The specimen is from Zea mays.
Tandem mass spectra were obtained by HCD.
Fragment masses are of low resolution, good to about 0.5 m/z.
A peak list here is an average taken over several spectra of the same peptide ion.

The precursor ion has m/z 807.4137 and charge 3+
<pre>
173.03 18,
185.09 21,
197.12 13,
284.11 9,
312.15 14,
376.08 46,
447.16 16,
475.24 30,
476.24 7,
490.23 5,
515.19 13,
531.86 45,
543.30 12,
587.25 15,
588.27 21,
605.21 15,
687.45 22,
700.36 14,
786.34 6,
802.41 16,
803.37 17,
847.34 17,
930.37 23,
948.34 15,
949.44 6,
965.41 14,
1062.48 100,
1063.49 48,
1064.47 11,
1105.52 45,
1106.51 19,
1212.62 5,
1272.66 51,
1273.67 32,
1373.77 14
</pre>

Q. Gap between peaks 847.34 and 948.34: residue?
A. The residue mass of threonine (T) is 101.05, which matches the gap of 101.00.

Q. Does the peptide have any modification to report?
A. Yes, it has oxidation on M1.

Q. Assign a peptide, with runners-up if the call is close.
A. M(ox)VEGATLETVTPIPYDVVNDLK
Reliability: near certain
Alternative assignments: n/a

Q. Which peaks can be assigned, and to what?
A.
- b(3), 376.08
- y(9)++, 531.86
- b(6)-H2O, 587.25
- y(5), 588.27
- b(6), 605.21
- y(6) or y(12)++, 687.45
- b(7)-H2O, 700.36
- y(7), 802.41
- b(8), 847.34
- b(9)-H2O, 930.37
- b(9), 948.34
- b(9) isotope, 949.44
- y(8), 965.41
- y(9), 1062.48
- y(9) isotope, 1063.49
- y(11), 1272.66
- y(11) isotope, 1273.67
- y(12), 1373.77